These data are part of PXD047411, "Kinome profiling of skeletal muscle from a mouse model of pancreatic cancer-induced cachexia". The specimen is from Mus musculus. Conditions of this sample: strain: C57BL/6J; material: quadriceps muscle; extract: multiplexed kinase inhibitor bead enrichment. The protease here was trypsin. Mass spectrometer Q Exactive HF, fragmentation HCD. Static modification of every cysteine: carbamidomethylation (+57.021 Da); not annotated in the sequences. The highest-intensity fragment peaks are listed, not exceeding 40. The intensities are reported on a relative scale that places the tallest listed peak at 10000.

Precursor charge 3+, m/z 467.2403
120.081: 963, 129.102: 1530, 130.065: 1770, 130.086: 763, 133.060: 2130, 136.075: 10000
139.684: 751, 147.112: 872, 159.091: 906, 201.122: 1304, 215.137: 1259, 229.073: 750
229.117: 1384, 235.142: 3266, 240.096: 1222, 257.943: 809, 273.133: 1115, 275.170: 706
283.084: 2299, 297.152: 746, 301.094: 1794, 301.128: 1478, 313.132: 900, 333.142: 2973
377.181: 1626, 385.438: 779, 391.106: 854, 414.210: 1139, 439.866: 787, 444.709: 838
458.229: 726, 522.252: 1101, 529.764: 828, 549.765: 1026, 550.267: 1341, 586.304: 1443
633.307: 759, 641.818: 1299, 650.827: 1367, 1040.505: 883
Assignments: y_1 (147.112); y_3 (275.170); y_8²⁺ (444.709); y_10²⁺ (529.764); y_11²⁺ (586.304); y_12²⁺ (650.827); b_2 (229.117); y_1-H2O (129.102); y_1-NH3 (130.086); y_10-H2O (1040.505); y_12-H2O²⁺ (641.818); a_2 (201.122); Imm-Y (136.075)
Assignment: VELGIDLLAYGAK + a calcium ion in place of two protons (+37.947 Da) (site open)
Estimated probability: 90%
Protein: Myozenin-1 (Myoz1, Q9JK37)